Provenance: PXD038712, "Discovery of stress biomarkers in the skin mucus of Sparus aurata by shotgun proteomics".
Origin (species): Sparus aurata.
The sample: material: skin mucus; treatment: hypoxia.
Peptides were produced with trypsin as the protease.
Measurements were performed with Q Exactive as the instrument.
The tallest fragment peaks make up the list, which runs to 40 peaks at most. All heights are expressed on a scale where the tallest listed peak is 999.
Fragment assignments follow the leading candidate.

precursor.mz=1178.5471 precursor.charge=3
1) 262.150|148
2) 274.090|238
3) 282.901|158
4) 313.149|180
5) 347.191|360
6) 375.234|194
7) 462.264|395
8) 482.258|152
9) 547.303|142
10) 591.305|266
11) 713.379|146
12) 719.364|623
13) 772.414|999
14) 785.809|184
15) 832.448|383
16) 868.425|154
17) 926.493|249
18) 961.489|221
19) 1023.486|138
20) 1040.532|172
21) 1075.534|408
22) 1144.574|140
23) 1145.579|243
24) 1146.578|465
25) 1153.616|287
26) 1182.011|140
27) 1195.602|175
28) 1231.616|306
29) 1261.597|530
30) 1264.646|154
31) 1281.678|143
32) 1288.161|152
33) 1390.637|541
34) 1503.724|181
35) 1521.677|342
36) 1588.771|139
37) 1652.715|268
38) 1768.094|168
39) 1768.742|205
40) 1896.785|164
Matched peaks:
m/z 262.150: y2
m/z 375.234: y3
m/z 462.264: y4
m/z 591.305: y5
m/z 719.364: y6
m/z 832.448: y7
m/z 961.489: y8
m/z 1075.534: y9
m/z 1146.578: y10
m/z 1261.597: y11
m/z 1390.637: y12
m/z 1521.677: y13
m/z 1652.715: y14
m/z 1896.785: y16
m/z 926.493: b8
m/z 1040.532: b9
m/z 1153.616: b10
m/z 1281.678: b11
m/z 1182.011: y20-H2O++
m/z 1264.646: b11-NH3
Peptide matches:
* NVNIDKIENIQDQLEDMMEDANEIQESLSR: 0.99
Molecular formula: C144H237N41O58S2
Monoisotopic mass: 3532.6298 Da
Precursor mass error: -2.9 ppm
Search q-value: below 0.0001
Protein match: Charged multivesicular body protein 5 (CHMP5, A0A671TTD7)
Position in protein: 122-151
Organism: Sparus aurata
Precursor neutral mass: 3532.619 Da
Residues the ladder does not order: N1-E8, D12-L14, E15-D16, S29-R30